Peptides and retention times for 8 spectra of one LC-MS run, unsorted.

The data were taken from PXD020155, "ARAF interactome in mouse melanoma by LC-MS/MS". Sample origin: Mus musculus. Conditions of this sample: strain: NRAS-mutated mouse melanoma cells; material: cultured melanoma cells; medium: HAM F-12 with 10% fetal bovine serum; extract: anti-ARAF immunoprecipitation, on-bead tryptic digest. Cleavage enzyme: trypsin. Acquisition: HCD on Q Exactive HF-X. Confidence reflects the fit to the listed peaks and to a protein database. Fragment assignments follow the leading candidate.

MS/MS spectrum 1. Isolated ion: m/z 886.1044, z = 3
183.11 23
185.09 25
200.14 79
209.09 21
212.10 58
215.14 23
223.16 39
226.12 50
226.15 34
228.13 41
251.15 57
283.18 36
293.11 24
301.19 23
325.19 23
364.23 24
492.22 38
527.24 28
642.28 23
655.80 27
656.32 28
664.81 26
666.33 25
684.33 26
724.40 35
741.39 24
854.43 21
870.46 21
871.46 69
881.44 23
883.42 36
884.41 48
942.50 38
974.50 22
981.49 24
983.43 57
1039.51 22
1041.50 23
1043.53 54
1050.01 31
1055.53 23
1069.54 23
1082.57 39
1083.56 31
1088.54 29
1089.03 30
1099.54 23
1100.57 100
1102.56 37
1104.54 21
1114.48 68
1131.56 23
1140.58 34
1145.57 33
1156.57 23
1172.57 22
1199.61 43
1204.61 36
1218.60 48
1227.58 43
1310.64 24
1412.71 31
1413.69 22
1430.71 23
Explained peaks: y6 at 724.40, y7 +F at 871.46, y8 +A at 942.50, y9 +T at 1043.53, y10 +G at 1100.57, b6 at 666.33, b9 +TTD at 983.43, b9 2+ at 492.22, b10 +M at 1114.48, b11 +I at 1227.58, b12 2+ +T at 664.81, b20 2+ at 1088.54, b22 2+ +LF at 1218.60, y7-NH3 at 854.43, y10-H2O at 1082.57, y10-NH3 at 1083.56, y13-NH3 at 1412.71, y21-H2O 2+ at 1131.56, b12-H2O 2+ at 655.80, b17-H2O 2+ at 884.41
Ranking: {"YGRSTTTTDMITEVGTAFSRLFTT": "firm"}
Retention time: 102.4 min

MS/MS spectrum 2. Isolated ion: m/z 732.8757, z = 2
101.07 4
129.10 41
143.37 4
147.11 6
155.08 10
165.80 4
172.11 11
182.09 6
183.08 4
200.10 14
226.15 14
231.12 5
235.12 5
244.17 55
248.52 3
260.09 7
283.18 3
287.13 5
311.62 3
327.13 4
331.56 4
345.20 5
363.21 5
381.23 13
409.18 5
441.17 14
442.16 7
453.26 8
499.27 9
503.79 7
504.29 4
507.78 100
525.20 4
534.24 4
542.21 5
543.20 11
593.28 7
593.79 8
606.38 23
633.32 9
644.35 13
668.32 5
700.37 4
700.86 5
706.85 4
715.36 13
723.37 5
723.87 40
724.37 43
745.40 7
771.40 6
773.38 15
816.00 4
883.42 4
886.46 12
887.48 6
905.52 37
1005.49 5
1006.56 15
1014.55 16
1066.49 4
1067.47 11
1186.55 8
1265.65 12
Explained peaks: y1 +K at 147.11, y2 +P at 244.17, y3 +H at 381.23, y5 +PK at 606.38, y8 +PTT at 905.52, y8 2+ at 453.26, y9 +T at 1006.56, y9 2+ at 503.79, y12 +SGD at 1265.65, y12 2+ at 633.32, b2 +QA at 200.10, b3 +S at 287.13, y1-H2O at 129.10, y2-H2O at 226.15, y3-H2O at 363.21, b2-H2O at 182.09, b2-NH3 at 183.08, b4-NH3 at 327.13, b5-H2O at 441.17, b5-NH3 at 442.16, b6-NH3 at 543.20, a1 at 101.07, a2 at 172.11, precursor-H2O 2+ at 723.87, precursor-NH3 2+ at 724.37, HP internal at 235.12, SGD internal at 260.09
Ranking: {"QASGDTPTTPKHPK": "firm"}
Retention time: 17.6 min

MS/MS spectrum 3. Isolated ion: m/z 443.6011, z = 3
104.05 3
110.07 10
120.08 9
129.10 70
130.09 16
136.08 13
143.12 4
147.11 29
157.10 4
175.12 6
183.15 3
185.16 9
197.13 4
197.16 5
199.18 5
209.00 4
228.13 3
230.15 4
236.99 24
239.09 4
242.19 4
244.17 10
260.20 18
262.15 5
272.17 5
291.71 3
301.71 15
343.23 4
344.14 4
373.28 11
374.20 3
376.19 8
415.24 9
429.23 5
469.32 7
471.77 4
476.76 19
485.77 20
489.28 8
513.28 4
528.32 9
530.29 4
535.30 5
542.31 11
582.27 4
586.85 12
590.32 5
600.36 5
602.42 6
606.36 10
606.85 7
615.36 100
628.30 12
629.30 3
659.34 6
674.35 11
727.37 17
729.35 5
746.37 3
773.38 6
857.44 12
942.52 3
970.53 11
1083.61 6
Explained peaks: y1 +K at 147.11, y2 +I at 260.20, y3 +L at 373.28, y5 +TK at 602.42, y5 2+ at 301.71, y10 2+ at 586.85, y11 2+ +G at 615.36, b2 +VG at 157.10, b7 at 727.37, b10 2+ +TKL at 535.30, y1-NH3 at 130.09, y2-H2O at 242.19, y11-H2O 2+ at 606.36, y11-NH3 2+ at 606.85, a2 at 129.10, TK internal at 230.15, TKL internal at 343.23
Ranking: {"VGGRLEDTKLIK": "firm"}
Retention time: 30.6 min

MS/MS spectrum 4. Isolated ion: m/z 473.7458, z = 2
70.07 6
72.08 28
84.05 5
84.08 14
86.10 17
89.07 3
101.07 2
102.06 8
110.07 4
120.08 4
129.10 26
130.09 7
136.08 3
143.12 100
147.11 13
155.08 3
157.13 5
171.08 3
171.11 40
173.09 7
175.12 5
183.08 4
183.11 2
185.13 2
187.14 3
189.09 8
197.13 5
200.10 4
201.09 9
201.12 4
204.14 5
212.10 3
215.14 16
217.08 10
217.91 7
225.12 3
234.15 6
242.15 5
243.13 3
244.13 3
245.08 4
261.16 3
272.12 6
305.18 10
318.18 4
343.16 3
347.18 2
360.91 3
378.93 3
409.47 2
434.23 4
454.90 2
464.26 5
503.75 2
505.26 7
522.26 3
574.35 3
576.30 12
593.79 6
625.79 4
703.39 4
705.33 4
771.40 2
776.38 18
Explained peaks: y1 +K at 147.11, y2 +S at 234.15, y3 +A at 305.18, y4 +E at 434.23, y5 +A at 505.26, y6 +A at 576.30, y7 +E at 705.33, y8 +A at 776.38, b2 +AV at 171.11, b3 +A at 242.15, y1-H2O at 129.10, y1-NH3 at 130.09, a2 at 143.12, AE-CO internal at 173.09, AE-H2O internal at 183.08, AE internal at 201.09, AEA internal at 272.12, AEAA internal at 343.16, imm. V at 72.08, imm. E-H2O at 84.05, imm. K-NH3 at 84.08, imm. E at 102.06
Ranking: {"AVAEAAEASK": "firm"}
Retention time: 19.8 min

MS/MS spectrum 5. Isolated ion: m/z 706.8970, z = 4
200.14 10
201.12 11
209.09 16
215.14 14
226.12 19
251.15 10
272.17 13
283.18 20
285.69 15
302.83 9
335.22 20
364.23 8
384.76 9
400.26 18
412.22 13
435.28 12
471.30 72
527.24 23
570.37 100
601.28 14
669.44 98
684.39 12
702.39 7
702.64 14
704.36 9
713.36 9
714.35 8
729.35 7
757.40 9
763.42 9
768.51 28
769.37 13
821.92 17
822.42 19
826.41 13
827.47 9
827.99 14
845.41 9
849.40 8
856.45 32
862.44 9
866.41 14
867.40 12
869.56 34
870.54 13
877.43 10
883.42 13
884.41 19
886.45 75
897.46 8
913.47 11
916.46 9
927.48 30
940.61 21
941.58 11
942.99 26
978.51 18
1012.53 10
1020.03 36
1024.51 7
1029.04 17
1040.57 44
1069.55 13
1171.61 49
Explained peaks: y2 +PR at 272.17, y3 +K at 400.26, y4 +A at 471.30, y5 +V at 570.37, y5 2+ at 285.69, y6 +V at 669.44, y6 2+ at 335.22, y7 +V at 768.51, y7 2+ at 384.76, y8 +T at 869.56, y8 2+ at 435.28, y14 2+ at 763.42, y15 2+ +K at 827.47, b2 +SI at 201.12, b6 at 684.39, b8 +GD at 856.45, b9 +A at 927.48, b10 +L at 1040.57, b11 +M at 1171.61, b14 2+ +KDV at 757.40, b15 2+ +E at 821.92, b16 2+ +E at 886.45, b17 2+ +I at 942.99, b18 2+ +A at 978.51, b19 2+ +T at 1029.04, b19-H2O 2+ at 1020.03, b20-H2O 2+ at 1069.55, precursor-H2O 4+ at 702.39, precursor-NH3 4+ at 702.64, AK internal at 200.14, b15 2+ iso1 at 822.42
Ranking: {"SILRVDGDALMKDVEEIATVVVAKPR": "firm"}
Retention time: 97.4 min

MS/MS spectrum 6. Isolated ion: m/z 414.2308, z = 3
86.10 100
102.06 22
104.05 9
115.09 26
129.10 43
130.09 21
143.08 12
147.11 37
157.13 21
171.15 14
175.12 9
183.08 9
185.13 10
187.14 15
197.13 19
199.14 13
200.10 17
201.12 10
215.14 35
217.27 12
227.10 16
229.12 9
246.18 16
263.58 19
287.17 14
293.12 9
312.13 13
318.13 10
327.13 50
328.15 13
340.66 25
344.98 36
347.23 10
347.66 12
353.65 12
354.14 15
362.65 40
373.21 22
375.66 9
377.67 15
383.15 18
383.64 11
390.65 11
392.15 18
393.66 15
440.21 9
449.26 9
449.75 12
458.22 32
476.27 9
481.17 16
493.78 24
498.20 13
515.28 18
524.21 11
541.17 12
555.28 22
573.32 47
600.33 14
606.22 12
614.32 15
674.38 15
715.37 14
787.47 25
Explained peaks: y1 +K at 147.11, y2 +V at 246.18, y3 +T at 347.23, y4 +E at 476.27, y5 +P at 573.32, y5 2+ at 287.17, b5 at 555.28, y1-H2O at 129.10, y1-NH3 at 130.09, b4-H2O at 440.21, PET internal at 328.15, imm. L/I at 86.10, imm. E at 102.06
Ranking: {"KEAEPLPETVK": "firm"}
Retention time: 28.7 min

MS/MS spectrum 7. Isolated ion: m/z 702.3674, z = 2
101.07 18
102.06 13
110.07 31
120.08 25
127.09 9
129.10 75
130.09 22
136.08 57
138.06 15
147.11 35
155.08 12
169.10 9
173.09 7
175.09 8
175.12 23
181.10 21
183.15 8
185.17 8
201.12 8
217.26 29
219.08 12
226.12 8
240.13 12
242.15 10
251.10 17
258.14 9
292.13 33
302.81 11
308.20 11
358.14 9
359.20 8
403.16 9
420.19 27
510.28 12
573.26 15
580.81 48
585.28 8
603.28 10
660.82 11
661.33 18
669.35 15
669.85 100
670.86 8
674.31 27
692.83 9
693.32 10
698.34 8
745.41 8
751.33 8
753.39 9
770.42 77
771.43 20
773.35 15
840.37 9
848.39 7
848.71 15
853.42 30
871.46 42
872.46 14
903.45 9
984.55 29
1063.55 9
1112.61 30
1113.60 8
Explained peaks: y1 +R at 175.12, y3 +PS at 359.20, y7 at 770.42, y8 +T at 871.46, y9 +I at 984.55, y10 +Q at 1112.61, b2 +YQ at 292.13, b3 +Q at 420.19, y7-NH3 at 753.39, b3-NH3 at 403.16, imm. Q at 101.07, imm. Y at 136.08
Ranking: {"YQQITPSINPSR": "firm"}
Retention time: 45.8 min

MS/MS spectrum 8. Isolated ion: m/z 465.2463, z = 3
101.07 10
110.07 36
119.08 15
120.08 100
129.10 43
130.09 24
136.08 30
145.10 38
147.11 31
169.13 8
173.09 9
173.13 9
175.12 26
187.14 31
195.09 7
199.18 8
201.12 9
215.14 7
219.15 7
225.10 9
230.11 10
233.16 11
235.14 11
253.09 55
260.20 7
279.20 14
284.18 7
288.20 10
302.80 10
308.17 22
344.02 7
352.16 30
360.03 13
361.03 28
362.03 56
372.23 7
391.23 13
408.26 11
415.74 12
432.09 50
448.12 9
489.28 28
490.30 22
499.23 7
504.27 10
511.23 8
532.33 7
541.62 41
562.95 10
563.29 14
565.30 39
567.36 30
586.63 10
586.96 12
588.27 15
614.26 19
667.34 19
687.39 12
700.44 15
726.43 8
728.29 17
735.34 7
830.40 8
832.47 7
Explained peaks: y1 +K at 147.11, y2 +I at 260.20, y3 2+ +L at 187.14, y5 +GH at 567.36, y5 2+ at 284.18, b2 +DH at 253.09, b3 +V at 352.16, b4 +F at 499.23, b5 +D at 614.26, b6 +N at 728.29, b9 2+ +VGH at 511.23, y1-H2O at 129.10, y1-NH3 at 130.09, a2 at 225.10, GHL internal at 308.17, imm. H at 110.07, imm. F at 120.08
Ranking: {"DHVFDNVGHLIK": "firm"}
Retention time: 50.6 min